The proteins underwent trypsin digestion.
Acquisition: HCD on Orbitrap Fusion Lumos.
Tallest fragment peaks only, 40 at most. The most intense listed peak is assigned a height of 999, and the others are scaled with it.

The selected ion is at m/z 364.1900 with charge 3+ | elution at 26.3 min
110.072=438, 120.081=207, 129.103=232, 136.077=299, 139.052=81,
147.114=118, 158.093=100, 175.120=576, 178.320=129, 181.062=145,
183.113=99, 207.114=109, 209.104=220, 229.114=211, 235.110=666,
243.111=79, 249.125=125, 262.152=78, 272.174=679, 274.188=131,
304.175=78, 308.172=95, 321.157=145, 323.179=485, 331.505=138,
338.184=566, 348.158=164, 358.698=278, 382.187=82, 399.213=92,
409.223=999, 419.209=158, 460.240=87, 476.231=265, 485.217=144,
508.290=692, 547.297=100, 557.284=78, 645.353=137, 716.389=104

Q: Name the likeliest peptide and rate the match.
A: NM[Oxidation]LAHVAYR - firm

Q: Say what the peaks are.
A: {"110.072": "H immonium", "136.077": "Y immonium", "158.093": "y1-NH3", "175.120": "y1", "207.114": "int. AY-CO", "209.104": "int. AH", "235.110": "int. AY", "308.172": "int. AHV", "321.157": "y2-NH3", "323.179": "y5^2", "338.184": "y2", "358.698": "y6^2", "409.223": "y3", "508.290": "y4", "645.353": "y5", "716.389": "y6"}

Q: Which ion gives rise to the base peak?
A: The signal at m/z 409.223 corresponds to y3, namely the last 3 residues (AYR), charge 1+.

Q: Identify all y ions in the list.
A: y1, y2, y3, y4, y5 and y6.